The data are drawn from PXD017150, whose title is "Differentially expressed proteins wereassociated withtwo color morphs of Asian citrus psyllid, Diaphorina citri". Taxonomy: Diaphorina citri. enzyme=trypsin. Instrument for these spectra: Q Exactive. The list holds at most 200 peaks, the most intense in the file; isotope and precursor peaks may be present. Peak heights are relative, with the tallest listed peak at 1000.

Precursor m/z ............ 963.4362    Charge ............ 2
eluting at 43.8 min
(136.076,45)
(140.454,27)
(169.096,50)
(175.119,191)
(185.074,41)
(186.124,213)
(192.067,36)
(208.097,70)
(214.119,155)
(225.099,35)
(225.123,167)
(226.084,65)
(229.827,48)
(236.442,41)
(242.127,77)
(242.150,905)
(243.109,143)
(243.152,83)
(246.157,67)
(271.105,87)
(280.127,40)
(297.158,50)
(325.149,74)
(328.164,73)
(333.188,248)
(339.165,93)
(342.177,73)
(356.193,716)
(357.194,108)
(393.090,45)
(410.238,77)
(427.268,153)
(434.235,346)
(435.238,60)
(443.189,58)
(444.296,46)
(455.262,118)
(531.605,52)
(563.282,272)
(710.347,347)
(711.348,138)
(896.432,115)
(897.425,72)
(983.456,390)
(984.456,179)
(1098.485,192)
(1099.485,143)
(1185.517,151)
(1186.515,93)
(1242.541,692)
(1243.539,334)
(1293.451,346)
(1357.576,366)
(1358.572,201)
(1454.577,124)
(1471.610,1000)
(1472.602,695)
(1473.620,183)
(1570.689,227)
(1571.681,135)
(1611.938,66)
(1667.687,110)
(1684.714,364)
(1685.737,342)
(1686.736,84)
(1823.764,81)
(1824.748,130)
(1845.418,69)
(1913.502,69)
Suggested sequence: LQNVNDGSDSWFETSAR
How sure: uncertain, 50%
Close rivals: IQNVNDGSDSWFETSAR [uncertain, 50%]
The sequence fits with Ile and with Leu.
Observed mass: 1924.858 Da
Assignments (first sequence):
175.119  y1
186.124  int NV-CO
214.119  int NV
225.123  b2-NH3
242.150  b2
243.109  int QN
243.152  b2+i
246.157  y2
328.164  int NVN
333.188  y3
339.165  b3-NH3
342.177  int QNV
356.193  b3
357.194  b3+i
427.268  a4
434.235  y4
435.238  y4+i
443.189  int NVND
455.262  b4
563.282  y5
710.347  y6
711.348  y6+i
896.432  y7
983.456  y8
984.456  y8+i
1098.485  y9
1099.485  y9+i
1185.517  y10
1186.515  y10+i
1242.541  y11
1243.539  y11+i
1357.576  y12
1358.572  y12+i
1454.577  y13-NH3
1471.610  y13
1472.602  y13+i
1570.689  y14
1571.681  y14+i
1667.687  y15-NH3
1684.714  y15